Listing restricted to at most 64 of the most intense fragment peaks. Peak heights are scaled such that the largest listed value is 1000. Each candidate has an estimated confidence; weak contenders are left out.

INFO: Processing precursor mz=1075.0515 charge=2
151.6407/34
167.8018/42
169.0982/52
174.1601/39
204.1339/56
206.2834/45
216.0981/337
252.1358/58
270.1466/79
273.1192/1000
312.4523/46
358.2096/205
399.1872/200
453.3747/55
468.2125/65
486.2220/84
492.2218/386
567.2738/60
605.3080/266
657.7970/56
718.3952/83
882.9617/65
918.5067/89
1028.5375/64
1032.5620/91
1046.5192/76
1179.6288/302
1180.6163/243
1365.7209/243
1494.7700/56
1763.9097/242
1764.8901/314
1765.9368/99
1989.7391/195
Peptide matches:
* SQGLPATESVFNSLIIC(cam)QGK (99%)
Modifications: carbamidomethylation on C17
Elemental formula: C93H153N25O31S
Calculated mass: 2148.0885 Da
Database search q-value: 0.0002
From protein: Leucine-rich PPR motif-containing protein, mitochondrial-like (LOC113501818, A0A7E5WDZ9)
Protein positions: 227-246
Species: Trichoplusia ni
Order not shown by the fragments: S1-Q2, P5-T7, S9-V10, S13-L14, C17-Q18, G19-K20
Assigned peaks:
  169.0982 int. PA
  204.1339 y2+
  216.0981 b2+
  252.1358 int. PAT-H2O
  270.1466 int. PAT
  273.1192 b3+
  399.1872 int. PATE
  486.2220 int. PATES
  492.2218 y4+
  605.3080 y5+
  718.3952 y6+
  918.5067 y8+
  1032.5620 y9+
  1179.6288 y10+
  1365.7209 y12+
  1494.7700 y13+
  1763.9097 y16+

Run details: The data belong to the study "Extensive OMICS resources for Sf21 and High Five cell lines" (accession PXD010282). Species listed for the study: Spodoptera frugiperda and Trichoplusia ni. Conditions of this sample: strain: High Five; material: cells; extract: tryptic peptides, high pH reversed-phase prefractionated; method: MaxQuant Andromeda peak list, HCD FTMS. Proteins were cut into peptides with trypsin. Fragment m/z values are singly charged equivalents where a charge could be assigned, and as recorded otherwise.